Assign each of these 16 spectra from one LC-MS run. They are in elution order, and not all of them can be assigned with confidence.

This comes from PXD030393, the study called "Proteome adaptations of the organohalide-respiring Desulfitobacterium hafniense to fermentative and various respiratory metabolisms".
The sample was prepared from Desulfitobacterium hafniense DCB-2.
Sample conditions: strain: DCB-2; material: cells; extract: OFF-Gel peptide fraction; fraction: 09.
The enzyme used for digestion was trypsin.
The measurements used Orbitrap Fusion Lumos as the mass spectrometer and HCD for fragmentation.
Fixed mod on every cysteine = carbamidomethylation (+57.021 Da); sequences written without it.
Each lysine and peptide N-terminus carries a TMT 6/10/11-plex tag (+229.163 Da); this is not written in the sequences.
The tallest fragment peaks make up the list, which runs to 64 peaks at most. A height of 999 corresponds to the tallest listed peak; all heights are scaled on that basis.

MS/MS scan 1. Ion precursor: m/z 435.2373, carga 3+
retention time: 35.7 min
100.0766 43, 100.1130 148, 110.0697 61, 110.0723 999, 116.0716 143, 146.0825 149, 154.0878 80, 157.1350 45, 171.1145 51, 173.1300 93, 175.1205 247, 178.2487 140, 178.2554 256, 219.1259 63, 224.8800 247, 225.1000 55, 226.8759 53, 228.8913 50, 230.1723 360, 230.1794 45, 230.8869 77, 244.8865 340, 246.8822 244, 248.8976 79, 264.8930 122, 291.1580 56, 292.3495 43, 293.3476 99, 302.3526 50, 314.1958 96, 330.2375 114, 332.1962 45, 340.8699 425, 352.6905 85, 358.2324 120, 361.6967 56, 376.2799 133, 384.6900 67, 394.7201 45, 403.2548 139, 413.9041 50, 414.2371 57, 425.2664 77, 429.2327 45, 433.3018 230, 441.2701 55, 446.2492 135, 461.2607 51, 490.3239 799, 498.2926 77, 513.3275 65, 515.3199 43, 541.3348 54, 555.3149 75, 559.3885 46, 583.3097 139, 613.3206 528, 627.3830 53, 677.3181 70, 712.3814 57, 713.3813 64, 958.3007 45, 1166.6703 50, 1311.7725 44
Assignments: y1 at 376.2799, y2 at 433.3018, y3 at 490.3239, y4 at 627.3830, y4^2 at 314.1958, b1 at 358.2324, b4 at 677.3181, b2-64 at 441.2701, b3-64 at 498.2926, b4-64 at 613.3206, a1 at 330.2375, p-64^3 at 413.9041, p-18^3 at 429.2327, H immonium at 110.0723, intact tag at 230.1723, p-64^3+i at 414.2371
Peptide call: QM[Oxidation]GDHGGK [confident]
Matched intensity: 44%
Cleavage: one end was not made by the enzyme

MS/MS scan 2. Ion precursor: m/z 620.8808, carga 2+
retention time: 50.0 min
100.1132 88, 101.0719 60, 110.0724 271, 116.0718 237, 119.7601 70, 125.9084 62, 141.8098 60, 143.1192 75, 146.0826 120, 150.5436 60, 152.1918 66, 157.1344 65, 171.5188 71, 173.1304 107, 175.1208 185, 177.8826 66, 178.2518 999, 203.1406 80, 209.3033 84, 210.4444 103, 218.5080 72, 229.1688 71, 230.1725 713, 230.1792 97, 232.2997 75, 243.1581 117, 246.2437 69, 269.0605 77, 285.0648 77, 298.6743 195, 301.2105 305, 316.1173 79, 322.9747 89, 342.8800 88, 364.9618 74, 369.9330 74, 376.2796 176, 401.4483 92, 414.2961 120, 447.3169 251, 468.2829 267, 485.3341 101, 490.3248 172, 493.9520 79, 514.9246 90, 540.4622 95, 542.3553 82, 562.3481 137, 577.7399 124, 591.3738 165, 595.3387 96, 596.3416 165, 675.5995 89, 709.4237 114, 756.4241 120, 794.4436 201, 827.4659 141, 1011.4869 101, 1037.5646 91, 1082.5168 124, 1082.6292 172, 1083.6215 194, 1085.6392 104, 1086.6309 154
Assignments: y1 at 376.2796, y2 at 447.3169, y3 at 562.3481, y5 at 756.4241, y6 at 827.4659, b1 at 301.2105, b2 at 414.2961, b3 at 485.3341, b4 at 542.3553, b6 at 794.4436, H immonium at 110.0724, intact tag at 230.1725
Peptide call: AIAGHDAK [confident]
Matched intensity: 29%
Cleavage: one end was not made by the enzyme

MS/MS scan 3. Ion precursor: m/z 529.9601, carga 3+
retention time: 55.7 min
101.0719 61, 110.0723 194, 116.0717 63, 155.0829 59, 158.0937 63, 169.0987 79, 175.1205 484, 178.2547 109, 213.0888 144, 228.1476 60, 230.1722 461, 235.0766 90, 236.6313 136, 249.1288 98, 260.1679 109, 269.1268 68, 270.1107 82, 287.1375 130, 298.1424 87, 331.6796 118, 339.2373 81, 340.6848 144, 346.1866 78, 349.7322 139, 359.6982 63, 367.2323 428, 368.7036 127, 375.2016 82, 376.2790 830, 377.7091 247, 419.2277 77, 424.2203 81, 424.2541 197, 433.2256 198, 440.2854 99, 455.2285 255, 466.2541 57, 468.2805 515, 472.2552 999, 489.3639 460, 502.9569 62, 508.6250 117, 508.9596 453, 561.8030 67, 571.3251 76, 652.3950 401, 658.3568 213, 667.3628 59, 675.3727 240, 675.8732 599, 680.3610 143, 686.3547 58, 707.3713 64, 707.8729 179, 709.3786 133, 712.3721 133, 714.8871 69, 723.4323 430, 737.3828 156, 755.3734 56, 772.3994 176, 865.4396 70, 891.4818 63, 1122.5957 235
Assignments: y1 at 376.2790, y2 at 489.3639, y3 at 652.3950, y4 at 723.4323, b1 at 367.2323, b2 at 468.2805, b4 at 680.3610, b4^2 at 340.6848, b5 at 737.3828, b6 at 865.4396, b6^2 at 433.2256, y6-17 at 891.4818, b4-18^2 at 331.6796, b6-18^2 at 424.2203, a1 at 339.2373, a2 at 440.2854, int(PDG) at 270.1107, Q immonium at 101.0719, H immonium at 110.0723, intact tag at 230.1722
Peptide call: HTPDGQAM[Dioxidation]LK [fairly confident]
Matched intensity: 41%

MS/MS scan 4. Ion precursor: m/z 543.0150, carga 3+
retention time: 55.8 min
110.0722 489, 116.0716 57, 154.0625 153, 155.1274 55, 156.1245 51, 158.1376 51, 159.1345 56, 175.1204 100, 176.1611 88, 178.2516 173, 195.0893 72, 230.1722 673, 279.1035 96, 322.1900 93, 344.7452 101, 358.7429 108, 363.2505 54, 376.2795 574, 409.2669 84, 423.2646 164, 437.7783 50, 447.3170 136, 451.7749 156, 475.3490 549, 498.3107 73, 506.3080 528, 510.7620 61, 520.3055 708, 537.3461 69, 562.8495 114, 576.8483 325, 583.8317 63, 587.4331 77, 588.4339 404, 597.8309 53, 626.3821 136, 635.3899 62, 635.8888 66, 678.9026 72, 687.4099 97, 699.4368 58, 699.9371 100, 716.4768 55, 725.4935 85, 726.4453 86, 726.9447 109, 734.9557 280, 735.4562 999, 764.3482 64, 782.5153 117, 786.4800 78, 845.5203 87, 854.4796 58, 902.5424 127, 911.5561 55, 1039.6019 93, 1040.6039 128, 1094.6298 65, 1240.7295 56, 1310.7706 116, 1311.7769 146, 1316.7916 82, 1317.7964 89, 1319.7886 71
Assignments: y1 at 376.2795, y2 at 475.3490, y3 at 588.4339, y4 at 725.4935, y4^2 at 363.2505, y5 at 782.5153, y6 at 911.5561, y7 at 1040.6039, b1 at 587.4331, b2 at 716.4768, b2^2 at 358.7429, b3 at 845.5203, b3^2 at 423.2646, b4 at 902.5424, b4^2 at 451.7749, b5 at 1039.6019, b5^2 at 520.3055, b6^2 at 576.8483, b7^2 at 626.3821, int(GH) at 195.0893, H immonium at 110.0722, intact tag at 230.1722
Peptide call: KEEGHLVK [confident]
Matched intensity: 51%
Cleavage: one end was not made by the enzyme

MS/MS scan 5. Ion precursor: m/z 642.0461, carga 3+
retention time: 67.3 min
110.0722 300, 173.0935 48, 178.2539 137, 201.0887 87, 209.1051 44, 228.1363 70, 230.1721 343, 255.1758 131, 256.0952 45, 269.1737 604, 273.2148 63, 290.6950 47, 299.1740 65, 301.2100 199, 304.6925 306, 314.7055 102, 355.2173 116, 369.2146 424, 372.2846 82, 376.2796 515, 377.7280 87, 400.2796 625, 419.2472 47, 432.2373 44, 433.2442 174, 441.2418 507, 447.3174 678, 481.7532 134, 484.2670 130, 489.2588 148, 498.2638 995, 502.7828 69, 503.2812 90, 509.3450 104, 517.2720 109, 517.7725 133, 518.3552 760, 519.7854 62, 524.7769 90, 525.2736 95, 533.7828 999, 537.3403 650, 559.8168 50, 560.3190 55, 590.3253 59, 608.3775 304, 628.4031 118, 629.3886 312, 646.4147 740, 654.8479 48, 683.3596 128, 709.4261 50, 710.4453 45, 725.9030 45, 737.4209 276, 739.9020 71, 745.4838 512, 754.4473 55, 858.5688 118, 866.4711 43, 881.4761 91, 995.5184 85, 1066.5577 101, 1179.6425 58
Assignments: none
Peptide call: none found

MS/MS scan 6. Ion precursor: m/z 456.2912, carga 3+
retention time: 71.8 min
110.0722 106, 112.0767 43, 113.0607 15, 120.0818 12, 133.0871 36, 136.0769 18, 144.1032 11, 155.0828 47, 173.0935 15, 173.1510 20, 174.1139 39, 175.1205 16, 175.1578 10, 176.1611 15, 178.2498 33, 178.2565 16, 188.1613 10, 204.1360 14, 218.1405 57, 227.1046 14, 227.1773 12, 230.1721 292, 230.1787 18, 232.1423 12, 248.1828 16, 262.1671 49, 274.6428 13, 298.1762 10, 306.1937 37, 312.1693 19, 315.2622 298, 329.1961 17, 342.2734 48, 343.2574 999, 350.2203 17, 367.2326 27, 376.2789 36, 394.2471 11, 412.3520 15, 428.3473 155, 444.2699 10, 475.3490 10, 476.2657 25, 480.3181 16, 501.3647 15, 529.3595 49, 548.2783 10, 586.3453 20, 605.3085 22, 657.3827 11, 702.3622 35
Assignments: y1 at 376.2789, y2 at 475.3490, b1 at 343.2574, b2 at 480.3181, b3^2 at 298.1762, a1 at 315.2622, H immonium at 110.0722, intact tag at 230.1721
Peptide call: LHN[Deamidated]SLPVK [fairly confident]
Matched intensity: 62%

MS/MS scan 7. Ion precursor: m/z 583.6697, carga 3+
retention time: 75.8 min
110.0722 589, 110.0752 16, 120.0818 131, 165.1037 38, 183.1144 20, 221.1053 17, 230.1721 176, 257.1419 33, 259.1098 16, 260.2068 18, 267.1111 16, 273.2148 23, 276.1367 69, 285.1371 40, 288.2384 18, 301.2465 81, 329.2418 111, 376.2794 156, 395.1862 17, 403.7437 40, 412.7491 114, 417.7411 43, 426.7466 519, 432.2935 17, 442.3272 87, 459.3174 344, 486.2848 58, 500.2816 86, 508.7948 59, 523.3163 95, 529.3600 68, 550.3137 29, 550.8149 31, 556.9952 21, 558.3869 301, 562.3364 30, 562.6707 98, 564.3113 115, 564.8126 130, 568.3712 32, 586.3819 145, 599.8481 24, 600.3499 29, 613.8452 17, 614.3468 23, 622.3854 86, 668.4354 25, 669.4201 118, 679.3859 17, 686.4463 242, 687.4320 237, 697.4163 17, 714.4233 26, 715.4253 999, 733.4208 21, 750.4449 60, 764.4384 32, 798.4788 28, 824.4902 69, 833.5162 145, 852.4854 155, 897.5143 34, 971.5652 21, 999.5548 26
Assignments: y1 at 376.2794, y2 at 523.3163, y3 at 622.3854, y4 at 750.4449, y5 at 897.5143, b1 at 329.2418, b2 at 442.3272, b3 at 529.3600, b4 at 586.3819, b5 at 715.4253, b6 at 852.4854, b6^2 at 426.7466, b7 at 999.5548, b7^2 at 500.2816, b8^2 at 564.3113, b9^2 at 613.8452, y2-64 at 459.3174, y4-64 at 686.4463, y4-17 at 733.4208, y5-64 at 833.5162, b4-18 at 568.3712, b5-18 at 697.4163, b6-18^2 at 417.7411, a1 at 301.2465, a4 at 558.3869, a5 at 687.4320, a6 at 824.4902, a7 at 971.5652, p-64^3 at 562.3364, int(HF-28) at 257.1419, int(EH) at 267.1111, int(FQ) at 276.1367, int(HF) at 285.1371, H immonium at 110.0722, F immonium at 120.0818, intact tag at 230.1721, b8^2+i at 564.8126, b9^2+i at 614.3468
Peptide call: VISGEHFQVM[Oxidation]K [confident]
Matched intensity: 85%
Cleavage: one end was not made by the enzyme

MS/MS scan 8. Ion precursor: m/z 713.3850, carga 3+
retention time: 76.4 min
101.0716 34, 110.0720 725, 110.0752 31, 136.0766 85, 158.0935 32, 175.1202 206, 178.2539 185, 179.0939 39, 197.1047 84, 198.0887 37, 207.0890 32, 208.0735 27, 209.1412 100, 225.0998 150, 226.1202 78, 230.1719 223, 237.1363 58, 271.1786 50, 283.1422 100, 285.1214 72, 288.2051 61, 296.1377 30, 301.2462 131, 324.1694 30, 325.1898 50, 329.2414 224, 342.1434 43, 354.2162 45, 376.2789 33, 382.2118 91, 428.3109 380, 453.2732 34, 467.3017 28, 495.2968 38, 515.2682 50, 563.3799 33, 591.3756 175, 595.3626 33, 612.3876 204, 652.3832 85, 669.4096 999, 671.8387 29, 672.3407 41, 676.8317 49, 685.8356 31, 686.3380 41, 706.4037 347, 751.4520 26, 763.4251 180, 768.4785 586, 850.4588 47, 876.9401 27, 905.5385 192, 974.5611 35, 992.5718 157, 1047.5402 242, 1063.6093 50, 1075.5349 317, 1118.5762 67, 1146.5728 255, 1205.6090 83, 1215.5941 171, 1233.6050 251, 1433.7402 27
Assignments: y1 at 175.1202, y2 at 288.2051, y5 at 612.3876, y6 at 669.4096, y7 at 768.4785, y8 at 905.5385, y8^2 at 453.2732, y9 at 992.5718, y10 at 1063.6093, b1 at 329.2414, b2 at 428.3109, b3 at 591.3756, b4 at 706.4037, b5 at 763.4251, b6 at 850.4588, b9 at 1075.5349, b10 at 1146.5728, b11 at 1233.6050, b12^2 at 685.8356, y1-17 at 158.0935, y2-17 at 271.1786, y5-17 at 595.3626, y6-17 at 652.3832, y7-17 at 751.4520, y9-18 at 974.5611, b11-18 at 1215.5941, b12-18^2 at 676.8317, a1 at 301.2462, a3 at 563.3799, a9 at 1047.5402, a10 at 1118.5762, a11 at 1205.6090, int(SH-28) at 197.1047, int(SH-18) at 207.0890, int(HV-28) at 209.1412, int(SH) at 225.0998, int(PQ) at 226.1202, int(HV) at 237.1363, int(GPQ) at 283.1422, int(ASH) at 296.1377, int(SHV) at 324.1694, int(PQV) at 325.1898, int(VGPQ) at 382.2118, Q immonium at 101.0716, H immonium at 110.0720, Y immonium at 136.0766, intact tag at 230.1719, b12^2+i at 686.3380
Peptide call: VVYDGSN[Ammonia-loss]GAASHVGPQVLR [leaning]

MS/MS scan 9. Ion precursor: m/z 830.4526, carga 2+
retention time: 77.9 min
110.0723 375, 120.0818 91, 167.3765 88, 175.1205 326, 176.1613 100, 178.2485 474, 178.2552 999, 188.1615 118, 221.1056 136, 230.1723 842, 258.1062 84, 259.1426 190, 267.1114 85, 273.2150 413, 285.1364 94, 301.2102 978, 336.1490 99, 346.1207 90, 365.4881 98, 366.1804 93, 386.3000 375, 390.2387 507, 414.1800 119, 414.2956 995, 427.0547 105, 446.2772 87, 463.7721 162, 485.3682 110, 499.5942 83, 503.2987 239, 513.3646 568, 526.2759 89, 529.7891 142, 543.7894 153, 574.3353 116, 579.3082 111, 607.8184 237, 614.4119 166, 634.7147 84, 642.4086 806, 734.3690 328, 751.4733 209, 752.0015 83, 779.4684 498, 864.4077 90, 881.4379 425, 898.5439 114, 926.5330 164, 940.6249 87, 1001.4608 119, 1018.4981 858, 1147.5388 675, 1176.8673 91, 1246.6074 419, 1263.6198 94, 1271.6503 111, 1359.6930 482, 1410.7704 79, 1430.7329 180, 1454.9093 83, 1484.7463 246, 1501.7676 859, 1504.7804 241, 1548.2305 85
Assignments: y1 at 175.1205, y4 at 446.2772, y5 at 503.2987, y6 at 574.3353, y7 at 734.3690, y8 at 881.4379, y9 at 1018.4981, y10 at 1147.5388, y11 at 1246.6074, y12 at 1359.6930, b1 at 301.2102, b2 at 414.2956, b3 at 513.3646, b4 at 642.4086, b5 at 779.4684, b6 at 926.5330, b6^2 at 463.7721, b7^2 at 543.7894, b8^2 at 579.3082, b9^2 at 607.8184, b10 at 1271.6503, y2-17 at 259.1426, y8-17 at 864.4077, a1 at 273.2150, a2 at 386.3000, a3 at 485.3682, a4 at 614.4119, a5 at 751.4733, a6 at 898.5439, int(EH) at 267.1114, int(HF) at 285.1364, int(CAGG) at 346.1207, int(VEH) at 366.1804, int(EHF) at 414.1800, H immonium at 110.0723, F immonium at 120.0818, intact tag at 230.1723
Peptide call: ALVEHFCAGGITR [confident]
Matched intensity: 69%
Cleavage: one end was not made by the enzyme

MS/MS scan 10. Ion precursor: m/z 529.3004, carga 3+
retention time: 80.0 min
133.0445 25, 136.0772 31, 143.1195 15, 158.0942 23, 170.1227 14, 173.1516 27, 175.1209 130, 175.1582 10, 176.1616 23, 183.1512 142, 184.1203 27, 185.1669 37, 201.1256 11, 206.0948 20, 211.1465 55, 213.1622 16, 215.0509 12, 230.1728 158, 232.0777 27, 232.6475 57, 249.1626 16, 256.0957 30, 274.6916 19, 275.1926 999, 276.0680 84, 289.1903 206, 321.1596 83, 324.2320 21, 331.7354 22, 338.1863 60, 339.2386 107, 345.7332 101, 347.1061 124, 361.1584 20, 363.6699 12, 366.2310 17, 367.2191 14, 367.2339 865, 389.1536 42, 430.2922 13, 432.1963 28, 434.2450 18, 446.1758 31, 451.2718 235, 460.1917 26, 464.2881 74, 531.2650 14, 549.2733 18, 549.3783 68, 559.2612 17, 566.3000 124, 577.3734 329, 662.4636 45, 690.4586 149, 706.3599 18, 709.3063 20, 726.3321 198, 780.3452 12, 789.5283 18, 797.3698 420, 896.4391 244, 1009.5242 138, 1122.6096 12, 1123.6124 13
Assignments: y1 at 175.1209, y2 at 338.1863, y3 at 451.2718, y4 at 566.3000, y5 at 726.3321, y5^2 at 363.6699, y6 at 797.3698, y7 at 896.4391, y8 at 1009.5242, y9 at 1122.6096, b1 at 367.2339, b1^2 at 184.1203, b2 at 464.2881, b2^2 at 232.6475, b3 at 577.3734, b3^2 at 289.1903, b4 at 690.4586, b4^2 at 345.7332, b5 at 789.5283, y1-17 at 158.0942, y2-17 at 321.1596, y3-17 at 434.2450, y4-17 at 549.2733, y5-17 at 709.3063, y6-17 at 780.3452, a1 at 339.2386, a3 at 549.3783, a4 at 662.4636, int(PL-28) at 183.1512, int(LV-28) at 185.1669, int(PL) at 211.1465, int(LV) at 213.1622, int(AC) at 232.0777, int(CD) at 276.0680, int(PLL) at 324.2320, int(ACD) at 347.1061, int(CDI) at 389.1536, int(VACD) at 446.1758, int(ACDI) at 460.1917, C(cam) immonium at 133.0445, Y immonium at 136.0772, intact tag at 230.1728, y9+i at 1123.6124
Peptide call: HPLLVACDIYR [confident]
Matched intensity: 77%

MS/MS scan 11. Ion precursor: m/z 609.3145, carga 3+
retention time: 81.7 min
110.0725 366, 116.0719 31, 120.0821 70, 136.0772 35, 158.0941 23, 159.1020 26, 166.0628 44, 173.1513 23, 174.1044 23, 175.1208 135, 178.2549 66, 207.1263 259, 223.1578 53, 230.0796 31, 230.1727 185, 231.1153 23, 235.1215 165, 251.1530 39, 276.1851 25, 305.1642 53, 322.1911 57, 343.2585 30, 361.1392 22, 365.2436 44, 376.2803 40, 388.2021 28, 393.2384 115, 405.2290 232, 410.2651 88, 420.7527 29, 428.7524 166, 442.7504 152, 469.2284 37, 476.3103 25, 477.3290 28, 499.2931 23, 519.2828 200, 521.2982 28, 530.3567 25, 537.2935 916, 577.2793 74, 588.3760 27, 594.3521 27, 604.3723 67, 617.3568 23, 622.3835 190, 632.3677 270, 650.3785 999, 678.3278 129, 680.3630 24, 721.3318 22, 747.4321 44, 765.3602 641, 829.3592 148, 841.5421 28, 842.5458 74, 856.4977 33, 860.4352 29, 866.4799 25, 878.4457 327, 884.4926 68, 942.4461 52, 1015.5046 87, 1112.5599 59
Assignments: none
Peptide call: none found

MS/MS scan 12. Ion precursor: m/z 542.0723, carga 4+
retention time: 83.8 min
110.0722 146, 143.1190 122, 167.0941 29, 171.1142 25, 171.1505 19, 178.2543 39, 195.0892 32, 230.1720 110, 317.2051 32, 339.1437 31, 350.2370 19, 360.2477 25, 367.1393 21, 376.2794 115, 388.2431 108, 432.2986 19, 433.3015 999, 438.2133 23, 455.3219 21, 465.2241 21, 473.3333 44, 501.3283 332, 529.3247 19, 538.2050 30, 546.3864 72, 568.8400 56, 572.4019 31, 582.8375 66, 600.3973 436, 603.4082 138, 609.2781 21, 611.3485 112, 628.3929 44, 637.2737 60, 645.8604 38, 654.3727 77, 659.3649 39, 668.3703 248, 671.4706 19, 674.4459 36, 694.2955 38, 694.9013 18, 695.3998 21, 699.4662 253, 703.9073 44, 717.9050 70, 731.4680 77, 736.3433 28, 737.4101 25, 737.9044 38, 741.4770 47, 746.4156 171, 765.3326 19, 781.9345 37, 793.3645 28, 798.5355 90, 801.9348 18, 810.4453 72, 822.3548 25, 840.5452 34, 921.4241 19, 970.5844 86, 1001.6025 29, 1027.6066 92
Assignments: y1 at 376.2794, y2 at 433.3015, y3 at 546.3864, y4 at 603.4082, y5 at 674.4459, y6 at 731.4680, y9 at 1001.6025, b1 at 317.2051, b2 at 388.2431, b3 at 501.3283, b4 at 600.3973, b5 at 699.4662, b6 at 798.5355, b8 at 970.5844, b9 at 1027.6066, b10^2 at 582.8375, b11^2 at 611.3485, b12^2 at 668.3703, b13^2 at 717.9050, b14^2 at 746.4156, b15^2 at 781.9345, b16^2 at 810.4453, b12-18^2 at 659.3649, b14-18^2 at 737.4101, b14-17^2 at 737.9044, b16-17^2 at 801.9348, a2 at 360.2477, a3 at 473.3333, a4 at 572.4019, a5 at 671.4706, int(GL-28) at 143.1190, int(GH-28) at 167.0941, int(GL) at 171.1142, int(GH) at 195.0892, int(GDGH) at 367.1393, H immonium at 110.0722, intact tag at 230.1720
Peptide call: SALVVVGDGHGNVGAGLGK [confident]
Matched intensity: 84%
Cleavage: one end was not made by the enzyme

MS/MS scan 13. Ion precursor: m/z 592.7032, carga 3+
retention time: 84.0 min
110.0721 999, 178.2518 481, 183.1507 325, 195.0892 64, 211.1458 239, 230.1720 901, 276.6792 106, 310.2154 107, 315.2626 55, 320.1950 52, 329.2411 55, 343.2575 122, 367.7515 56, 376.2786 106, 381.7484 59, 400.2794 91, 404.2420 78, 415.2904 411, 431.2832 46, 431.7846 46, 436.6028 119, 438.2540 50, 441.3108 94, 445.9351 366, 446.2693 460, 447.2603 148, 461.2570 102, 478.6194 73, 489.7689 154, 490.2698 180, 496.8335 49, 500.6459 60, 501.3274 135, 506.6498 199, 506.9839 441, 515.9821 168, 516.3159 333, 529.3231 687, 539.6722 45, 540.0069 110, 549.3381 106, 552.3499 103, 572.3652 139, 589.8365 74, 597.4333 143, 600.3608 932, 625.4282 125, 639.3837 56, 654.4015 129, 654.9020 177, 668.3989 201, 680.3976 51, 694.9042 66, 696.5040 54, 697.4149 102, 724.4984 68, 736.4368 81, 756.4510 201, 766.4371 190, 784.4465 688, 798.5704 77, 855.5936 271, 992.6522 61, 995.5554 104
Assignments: y4 at 441.3108, y5 at 798.5704, y6 at 855.5936, y7 at 992.6522, y7^2 at 496.8335, y12^3 at 478.6194, b1 at 343.2575, b2 at 400.2794, b3 at 529.3231, b4 at 600.3608, b5 at 697.4149, b6 at 784.4465, b7^2 at 461.2570, b8^2 at 489.7689, b9^2 at 668.3989, y11-17^2 at 680.3976, b6-18 at 766.4371, a1 at 315.2626, a3 at 501.3274, a4 at 572.3652, a6 at 756.4510, int(PI-28) at 183.1507, int(HG) at 195.0892, int(PI) at 211.1458, int(PIV) at 310.2154, int(GK) at 415.2904, int(HGK) at 552.3499, int(GKPI) at 625.4282, int(SHGK) at 639.3837, int(PSHGK) at 736.4368, H immonium at 110.0721, intact tag at 230.1720, b8^2+i at 490.2698
Peptide call: LGEAPSHGKPIVL [confident]
Matched intensity: 64%
Cleavage: one end was not made by the enzyme

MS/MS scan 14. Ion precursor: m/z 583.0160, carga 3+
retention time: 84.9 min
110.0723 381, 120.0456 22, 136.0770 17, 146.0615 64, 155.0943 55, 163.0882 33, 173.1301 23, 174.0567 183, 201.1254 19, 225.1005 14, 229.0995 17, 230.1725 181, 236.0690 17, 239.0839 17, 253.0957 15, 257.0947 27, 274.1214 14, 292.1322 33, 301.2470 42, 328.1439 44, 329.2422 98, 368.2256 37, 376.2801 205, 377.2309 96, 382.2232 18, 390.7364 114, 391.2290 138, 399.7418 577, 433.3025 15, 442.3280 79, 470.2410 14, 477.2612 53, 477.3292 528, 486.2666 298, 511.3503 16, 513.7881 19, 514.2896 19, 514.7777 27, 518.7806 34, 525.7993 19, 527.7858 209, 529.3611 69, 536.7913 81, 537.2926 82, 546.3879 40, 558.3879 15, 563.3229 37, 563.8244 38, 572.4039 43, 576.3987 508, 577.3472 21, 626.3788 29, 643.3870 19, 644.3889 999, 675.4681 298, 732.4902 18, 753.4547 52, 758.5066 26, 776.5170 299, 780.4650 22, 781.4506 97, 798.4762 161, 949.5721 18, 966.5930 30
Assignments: y1 at 376.2801, y2 at 477.3292, y3 at 576.3987, y4 at 675.4681, y5 at 776.5170, y6 at 966.5930, b1 at 329.2422, b2 at 442.3280, b3 at 529.3611, b4 at 644.3889, b5 at 781.4506, b5^2 at 391.2290, b6^2 at 486.2666, b7^2 at 536.7913, y3-18 at 558.3879, y5-18 at 758.5066, y6-17 at 949.5721, b3-18 at 511.3503, b4-18 at 626.3788, b5-18^2 at 382.2232, b6-18^2 at 477.2612, b7-18^2 at 527.7858, a1 at 301.2470, a5 at 753.4547, p-17^3 at 577.3472, int(LS-28) at 173.1301, int(LS) at 201.1254, int(DH-28) at 225.1005, int(DH) at 253.0957, int(W[Trp->Kynurenin]T-18) at 274.1214, int(W[Trp->Kynurenin]T) at 292.1322, int(HW[Trp->Kynurenin]) at 328.1439, H immonium at 110.0723, intact tag at 230.1725, b7^2+i at 537.2926
Peptide call: VLSDHW[Trp->Kynurenin]TVVTK [fairly confident]
Matched intensity: 74%

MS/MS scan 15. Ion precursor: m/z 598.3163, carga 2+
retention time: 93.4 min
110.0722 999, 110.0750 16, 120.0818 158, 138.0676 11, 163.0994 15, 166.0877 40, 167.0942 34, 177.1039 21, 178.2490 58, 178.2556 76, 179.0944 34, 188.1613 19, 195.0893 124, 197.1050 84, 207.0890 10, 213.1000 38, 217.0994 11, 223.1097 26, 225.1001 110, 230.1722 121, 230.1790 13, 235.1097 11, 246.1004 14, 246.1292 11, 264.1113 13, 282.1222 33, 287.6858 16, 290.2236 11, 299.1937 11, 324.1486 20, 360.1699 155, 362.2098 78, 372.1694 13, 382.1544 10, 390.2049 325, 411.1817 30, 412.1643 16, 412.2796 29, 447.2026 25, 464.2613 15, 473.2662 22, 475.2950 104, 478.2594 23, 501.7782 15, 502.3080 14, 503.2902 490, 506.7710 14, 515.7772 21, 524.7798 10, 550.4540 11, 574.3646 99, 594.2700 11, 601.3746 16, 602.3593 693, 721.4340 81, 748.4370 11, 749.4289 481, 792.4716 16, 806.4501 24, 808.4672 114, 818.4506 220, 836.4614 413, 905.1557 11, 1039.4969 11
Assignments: y1 at 166.0877, y2 at 223.1097, y3 at 360.1699, y4 at 447.2026, y5 at 594.2700, b1 at 390.2049, b2 at 503.2902, b3 at 602.3593, b4 at 749.4289, b5 at 836.4614, b7^2 at 515.7772, b5-18 at 818.4506, b6-18^2 at 478.2594, b7-18^2 at 506.7710, a1 at 362.2098, a2 at 475.2950, a3 at 574.3646, a4 at 721.4340, a5 at 808.4672, int(HG-28) at 167.0942, int(HG) at 195.0893, int(SH-28) at 197.1050, int(SH-18) at 207.0890, int(FS-18) at 217.0994, int(SH) at 225.1001, int(FS) at 235.1097, int(SHG-18) at 264.1113, int(SHG) at 282.1222, int(FSH) at 372.1694, H immonium at 110.0722, F immonium at 120.0818, intact tag at 230.1722
Peptide call: CLVFSHGF [confident]
Matched intensity: 89%
Cleavage: one end was not made by the enzyme

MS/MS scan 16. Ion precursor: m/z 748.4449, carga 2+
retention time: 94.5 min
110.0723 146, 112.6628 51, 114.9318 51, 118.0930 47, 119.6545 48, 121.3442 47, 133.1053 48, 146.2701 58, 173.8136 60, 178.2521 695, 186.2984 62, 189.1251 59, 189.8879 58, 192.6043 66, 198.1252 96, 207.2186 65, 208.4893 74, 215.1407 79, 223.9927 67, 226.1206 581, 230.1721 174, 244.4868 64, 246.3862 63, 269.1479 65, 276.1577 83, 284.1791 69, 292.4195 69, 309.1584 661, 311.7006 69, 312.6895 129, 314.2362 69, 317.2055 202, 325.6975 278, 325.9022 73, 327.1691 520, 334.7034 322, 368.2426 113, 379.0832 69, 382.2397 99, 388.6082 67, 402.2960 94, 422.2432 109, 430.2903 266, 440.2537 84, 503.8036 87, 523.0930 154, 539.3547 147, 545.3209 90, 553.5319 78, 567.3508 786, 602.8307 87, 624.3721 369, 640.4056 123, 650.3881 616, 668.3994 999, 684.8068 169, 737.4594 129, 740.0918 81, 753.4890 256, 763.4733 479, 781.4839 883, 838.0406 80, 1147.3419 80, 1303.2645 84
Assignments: y2 at 189.1251, y3 at 276.1577, b1 at 317.2055, b2 at 430.2903, b3 at 567.3508, b4 at 668.3994, b5 at 781.4839, b7^2 at 503.8036, b4-18 at 650.3881, b5-18 at 763.4733, b8-18^2 at 545.3209, a2 at 402.2960, a3 at 539.3547, a4 at 640.4056, a5 at 753.4890, int(PQ-28) at 198.1252, int(TI) at 215.1407, int(PQ) at 226.1206, int(PQT-18) at 309.1584, int(PQT) at 327.1691, int(TIPQ) at 440.2537, H immonium at 110.0723, intact tag at 230.1721
Peptide call: SLHTIPQTLSGL [confident]
Matched intensity: 62%
Cleavage: one end was not made by the enzyme